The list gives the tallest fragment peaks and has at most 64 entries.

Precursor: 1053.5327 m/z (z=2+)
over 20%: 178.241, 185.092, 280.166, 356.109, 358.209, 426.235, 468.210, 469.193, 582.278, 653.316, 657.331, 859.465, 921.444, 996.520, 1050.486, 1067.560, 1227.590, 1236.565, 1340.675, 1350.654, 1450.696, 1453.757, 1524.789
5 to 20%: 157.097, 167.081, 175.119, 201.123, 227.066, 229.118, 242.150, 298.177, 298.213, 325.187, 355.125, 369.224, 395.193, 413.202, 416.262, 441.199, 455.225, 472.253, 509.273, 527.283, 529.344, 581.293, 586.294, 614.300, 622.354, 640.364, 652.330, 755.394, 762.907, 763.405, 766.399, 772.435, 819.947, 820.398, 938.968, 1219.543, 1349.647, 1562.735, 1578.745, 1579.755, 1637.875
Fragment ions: y1 +R (175.12) | y3 +LQ (416.26) | y4 +I (529.34) | y6 +NE (772.44) | y7 +S (859.47) | y8 +H (996.52) | y9 +A (1067.56) | y10 +C[Carbamidomethyl] (1227.59) | y10++ (614.30) | y11 +L (1340.68) | y12 +L (1453.76) | y13 +A (1524.79) | y13++ (762.91) | y14 +L (1637.88) | b2 +EN[Ammonia-loss] (227.07) | b3 +E (356.11) | b4 +L (469.19) | b5 +L (582.28) | b6 +A (653.32) | b7 +L (766.40) | a4 (441.20) | int. LQ (242.15) | int. LLA (298.21) | y13++ 13C (763.41)
Proposed sequence: EN[Ammonia-loss]ELLALLC[Carbamidomethyl]AHSNEILQR - fair
Precursor neutral mass: 2105.051 Da

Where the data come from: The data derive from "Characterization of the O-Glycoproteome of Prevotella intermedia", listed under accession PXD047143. Taxon: Prevotella intermedia ATCC 25611 = DSM 20706. Experimental condition: strain: ATCC 25611. Protease: trypsin. Precursors were fragmented using HCD; instrument: Orbitrap Fusion Lumos.